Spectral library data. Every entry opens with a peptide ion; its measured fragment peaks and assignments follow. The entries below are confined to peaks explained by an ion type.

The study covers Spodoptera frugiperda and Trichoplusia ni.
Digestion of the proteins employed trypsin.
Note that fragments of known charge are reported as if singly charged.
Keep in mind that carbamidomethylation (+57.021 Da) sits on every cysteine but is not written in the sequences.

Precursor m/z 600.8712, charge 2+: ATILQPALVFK
120.081 , 0.047 [imm. F]
129.102 , 0.095 [y1-H2O]
130.086 , 0.053 [y1-NH3]
141.102 , 0.040 [internal-PA-CO]
145.097 , 0.169 [a2]
147.113 , 0.146 [y1]
155.081 , 0.140 [b2-H2O]
157.134 , 0.026 [internal-AL-CO]
169.097 , 0.246 [internal-PA]
173.092 , 0.250 [b2]
185.129 , 0.028 [internal-AL]
185.165 , 0.025 [internal-LV-CO]
187.144 , 0.129 [internal-TI-CO]
197.129 , 0.029 [internal-TI-H2O]
199.181 , 0.203 [internal-IL-CO]
213.160 , 0.038 [internal-LV]
215.139 , 0.069 [internal-TI]
219.149 , 0.022 [internal-VF-CO]
226.118 , 0.018 [internal-QP]
227.175 , 0.111 [internal-IL]
242.150 , 0.203 [internal-LQ]
247.145 , 0.020 [internal-VF]
268.166 , 1.000 [b3-H2O]
276.171 , 0.046 [y2-H2O]
282.182 , 0.654 [internal-PAL]
286.176 , 0.188 [b3]
294.181 , 0.349 [y2]
297.156 , 0.023 [internal-QPA]
310.212 , 0.025 [internal-TIL-H2O]
328.222 , 0.021 [internal-TIL]
337.715 , 0.013 [y6 2+]
355.232 , 0.047 [internal-ILQ]
371.265 , 0.035 [a4]
381.250 , 0.398 [b4-H2O]
393.252 , 0.205 [y3]
399.258 , 0.070 [b4]
410.240 , 0.054 [internal-LQPA]
506.335 , 0.118 [y4]
509.308 , 0.048 [b5-H2O]
528.318 , 0.100 [internal-PALVF]
577.371 , 0.069 [y5]
674.423 , 0.901 [y6]
785.457 , 0.349 [y7-NH3]
802.481 , 0.050 [y7]
915.565 , 0.170 [y8]
1028.653 , 0.037 [y9]
Match confidence: near certain

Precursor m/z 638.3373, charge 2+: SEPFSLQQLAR
120.081 , 0.800 [imm. F]
158.092 , 0.067 [y1-NH3]
175.119 , 0.378 [y1]
189.087 , 0.379 [a2]
217.082 , 0.195 [b2]
246.157 , 0.099 [y2]
314.149 , 0.070 [internal-PFS-H2O]
332.160 , 0.190 [internal-PFS]
359.236 , 0.055 [y3]
487.298 , 0.142 [y4]
598.331 , 0.047 [y5-NH3]
615.357 , 0.277 [y5]
728.445 , 0.244 [y6]
798.452 , 0.045 [y7-NH3]
815.473 , 1.000 [y7]
962.541 , 0.510 [y8]
1041.583 , 0.119 [y9-H2O]
1059.596 , 0.669 [y9]
Match confidence: near certain